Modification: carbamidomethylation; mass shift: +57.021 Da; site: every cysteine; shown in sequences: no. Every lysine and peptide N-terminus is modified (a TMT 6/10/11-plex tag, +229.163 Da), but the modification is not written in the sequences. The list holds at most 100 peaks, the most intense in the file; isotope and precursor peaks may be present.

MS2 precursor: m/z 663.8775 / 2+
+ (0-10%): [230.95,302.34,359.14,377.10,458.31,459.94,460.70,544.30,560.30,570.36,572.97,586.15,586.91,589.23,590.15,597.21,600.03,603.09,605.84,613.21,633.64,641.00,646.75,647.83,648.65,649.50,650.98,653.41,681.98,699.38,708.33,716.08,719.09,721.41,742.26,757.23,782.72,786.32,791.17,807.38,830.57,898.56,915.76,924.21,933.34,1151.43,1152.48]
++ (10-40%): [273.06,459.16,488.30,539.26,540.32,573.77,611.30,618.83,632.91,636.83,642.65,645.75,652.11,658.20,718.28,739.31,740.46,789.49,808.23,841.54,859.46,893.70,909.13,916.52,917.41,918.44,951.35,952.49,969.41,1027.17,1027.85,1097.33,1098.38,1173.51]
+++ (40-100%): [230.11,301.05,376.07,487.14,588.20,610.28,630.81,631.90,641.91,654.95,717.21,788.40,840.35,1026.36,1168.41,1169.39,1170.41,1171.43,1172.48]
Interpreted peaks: [(273.06, "a1"), (301.05, "b1"), (359.14, "y1-NH3"), (376.07, "y1"), (377.10, "y1 M+1"), (459.16, "a2"), (487.14, "b2"), (488.30, "b2 M+1"), (539.26, "y2"), (540.32, "y2 M+1"), (560.30, "a3"), (588.20, "b3"), (589.23, "b3 M+1"), (610.28, "y3"), (611.30, "y3 M+1"), (654.95, "p-H2O^2"), (717.21, "b4"), (718.28, "b4 M+1"), (721.41, "y4-H2O"), (739.31, "y4"), (740.46, "y4 M+1"), (788.40, "b5"), (789.49, "b5 M+1"), (840.35, "y5"), (841.54, "y5 M+1"), (933.34, "b6-H2O"), (951.35, "b6"), (952.49, "b6 M+1"), (1026.36, "y6"), (1027.17, "y6 M+1")]
Proposed sequence: AWTEAYK (99%)
Modifications: only the fixed ones
Error: +1.4 ppm
Explained intensity: 47%
Cleavages seen: 6 of 6
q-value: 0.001
Protein: BMP/retinoic acid-inducible neural-specific protein 1 (Brinp1, Q920P3)
Position in protein: 296-302
Measured neutral mass: 1325.740 Da

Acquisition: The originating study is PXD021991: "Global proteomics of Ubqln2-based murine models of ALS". The study covers Homo sapiens and Mus musculus. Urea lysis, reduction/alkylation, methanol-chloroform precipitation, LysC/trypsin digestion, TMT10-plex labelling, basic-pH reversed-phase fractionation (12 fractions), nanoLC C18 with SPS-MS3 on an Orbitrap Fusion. Digestion enzyme: trypsin. Fragmentation = CID. Fragment m/z values are accurate only to about 0.5.